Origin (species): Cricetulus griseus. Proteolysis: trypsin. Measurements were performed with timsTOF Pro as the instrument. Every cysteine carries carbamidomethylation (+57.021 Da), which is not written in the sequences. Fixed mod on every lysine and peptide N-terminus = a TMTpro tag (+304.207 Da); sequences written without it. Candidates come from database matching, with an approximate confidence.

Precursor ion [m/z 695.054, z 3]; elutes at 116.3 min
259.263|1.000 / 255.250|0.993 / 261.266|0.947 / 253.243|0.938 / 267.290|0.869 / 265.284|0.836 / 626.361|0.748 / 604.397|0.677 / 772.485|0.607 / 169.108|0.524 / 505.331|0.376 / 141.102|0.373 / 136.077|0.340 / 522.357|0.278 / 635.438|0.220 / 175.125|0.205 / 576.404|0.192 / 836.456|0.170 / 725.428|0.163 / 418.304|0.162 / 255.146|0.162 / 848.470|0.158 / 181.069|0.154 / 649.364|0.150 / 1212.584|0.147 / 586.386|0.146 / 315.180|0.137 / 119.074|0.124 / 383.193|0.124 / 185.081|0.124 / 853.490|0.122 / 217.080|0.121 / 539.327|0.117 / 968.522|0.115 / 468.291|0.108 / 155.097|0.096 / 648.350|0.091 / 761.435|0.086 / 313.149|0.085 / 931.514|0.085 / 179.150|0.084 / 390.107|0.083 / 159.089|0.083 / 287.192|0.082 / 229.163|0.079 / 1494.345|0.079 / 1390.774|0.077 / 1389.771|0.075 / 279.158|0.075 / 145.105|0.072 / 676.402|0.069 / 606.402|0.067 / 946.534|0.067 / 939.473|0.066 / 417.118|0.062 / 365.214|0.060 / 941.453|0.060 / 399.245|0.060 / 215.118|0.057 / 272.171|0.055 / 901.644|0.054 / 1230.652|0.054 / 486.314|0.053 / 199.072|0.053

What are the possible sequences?
LSVPAVDEDQVSAPVPR
Confidence: 0.99

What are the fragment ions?
y2-NH3+ = 255.15, y2+ = 272.17, internal-PAVD = 383.19, b1+ = 418.30, y4+ = 468.29, b2+ = 505.33, y5+ = 539.33, a3+ = 576.40, b3-H2O+ = 586.39, b3+ = 604.40, y6+ = 626.36, y7+ = 725.43, b5+ = 772.49, y8-NH3+ = 836.46, y8+ = 853.49, y9+ = 968.52, y11+ = 1212.58, b9+ = 1230.65

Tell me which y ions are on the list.
y2, y4, y5, y6, y7, y8, y9 and y11.

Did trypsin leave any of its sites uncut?
No, none.